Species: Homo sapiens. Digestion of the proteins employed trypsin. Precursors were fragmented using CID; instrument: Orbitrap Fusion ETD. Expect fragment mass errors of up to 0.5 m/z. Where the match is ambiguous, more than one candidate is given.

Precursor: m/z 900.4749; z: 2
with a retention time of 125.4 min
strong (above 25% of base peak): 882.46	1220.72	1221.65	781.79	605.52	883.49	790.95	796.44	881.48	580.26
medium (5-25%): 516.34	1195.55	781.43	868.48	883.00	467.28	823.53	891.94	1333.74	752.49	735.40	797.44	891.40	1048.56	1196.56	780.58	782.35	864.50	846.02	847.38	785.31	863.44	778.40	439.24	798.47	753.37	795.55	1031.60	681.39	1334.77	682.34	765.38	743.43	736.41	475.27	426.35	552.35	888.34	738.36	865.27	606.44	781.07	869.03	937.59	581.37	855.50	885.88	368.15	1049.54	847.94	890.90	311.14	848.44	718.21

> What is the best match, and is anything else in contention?
M[+15.9949]YGVLPWNAFPGK[+304.2054] [confident]

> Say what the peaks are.
mz,ion
311.14,b2
368.15,b3
439.24,a4
467.28,b4
552.35,a5
580.26,b5
581.37,b5 M+1
605.52,y3
606.44,y3 M+1
735.40,y4-NH3
752.49,y4
823.53,y5
863.44,b7
891.40,precursor-H2O²⁺
937.59,y6
1031.60,b9-NH3
1048.56,b9
1049.54,b9 M+1
1195.55,b10
1196.56,b10 M+1
1220.72,y8
1221.65,y8 M+1
1333.74,y9
1334.77,y9 M+1